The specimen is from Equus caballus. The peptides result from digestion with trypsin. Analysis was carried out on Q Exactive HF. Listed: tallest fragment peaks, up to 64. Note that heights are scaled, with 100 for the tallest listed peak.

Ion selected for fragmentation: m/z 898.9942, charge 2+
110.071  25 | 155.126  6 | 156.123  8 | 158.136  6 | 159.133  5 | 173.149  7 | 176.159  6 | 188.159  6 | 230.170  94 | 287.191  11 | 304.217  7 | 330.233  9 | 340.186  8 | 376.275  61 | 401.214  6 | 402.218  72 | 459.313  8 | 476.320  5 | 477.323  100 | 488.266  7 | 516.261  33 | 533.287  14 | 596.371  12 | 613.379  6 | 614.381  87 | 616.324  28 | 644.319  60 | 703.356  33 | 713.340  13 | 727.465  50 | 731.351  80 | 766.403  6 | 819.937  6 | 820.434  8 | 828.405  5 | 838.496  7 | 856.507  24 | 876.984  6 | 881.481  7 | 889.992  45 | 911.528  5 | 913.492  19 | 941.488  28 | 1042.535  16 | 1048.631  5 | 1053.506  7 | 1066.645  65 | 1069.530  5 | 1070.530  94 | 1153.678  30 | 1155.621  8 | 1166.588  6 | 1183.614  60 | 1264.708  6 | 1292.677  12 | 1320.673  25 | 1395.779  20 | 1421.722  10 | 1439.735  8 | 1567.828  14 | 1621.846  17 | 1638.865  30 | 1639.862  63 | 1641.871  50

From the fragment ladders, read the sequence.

Neutral precursor mass: 1795.974 Da, from m/z 898.9942 at charge 2+.

Reading from the C-terminal end, the y series starts at water plus a proton (19.018):
y1 376.275: +357.257 = K(+229.16)
y2 477.323: +101.048 = T
y3 614.381: +137.058 = H
y4 727.465: +113.084 = L/I
y5 856.507: +129.042 = E
y7 1066.645: +210.138 = possibly L/I + P
y8 1153.678: +87.033 = S
y10 1395.779: +242.101 = possibly N + Q
Beyond the last y ion, up to the whole peptide (MH+): 401.20 = possibly D + G, after taking off the terminal +229.16

b ions: N-terminus first, starting mass one proton (1.007):
b1 287.191: +286.184 = G with the terminal +229.16
b2 402.218: +115.027 = D
b3 516.261: +114.043 = N
b4 644.319: +128.058 = Q
b5 731.351: +87.032 = S
b6 828.405: +97.054 = P
b7 941.488: +113.083 = L/I
b8 1070.530: +129.042 = E
b9 1183.614: +113.084 = L/I
b10 1320.673: +137.059 = H
b11 1421.722: +101.049 = T
Delta mass, final b ion to full peptide (MH+ minus water): 357.25 = K(+229.16)

Spectrum assigned to [+229.1629]-GDNQSPIELHTK[+229.1629] (calc. 1795.983 Da). The mass differences alone cannot distinguish L from I.

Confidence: confident, 99%
Assigned peaks: y2 477.32; whole tag 230.17; b8 1070.53; y3 614.38; b5 731.35; b2 402.22; y7 1066.65; y1 376.28; b9 1183.61; b4 644.32; y4 727.47; precursor-18^2 889.99; b3 516.26; a5 703.36; y8 1153.68; b7 941.49; a4 616.32; imm(H) 110.07; b10 1320.67; y5 856.51; y10 1395.78; a7 913.49; a8 1042.54; b5-18 713.34; y3-18 596.37; a10 1292.68; b1 287.19; b11 1421.72; int PIE 340.19; y2-18 459.31; a9 1155.62; a3 488.27; y5-18 838.50; b8-17 1053.51; b9-17 1166.59; y9-17 1264.71; y7-18 1048.63; b6 828.41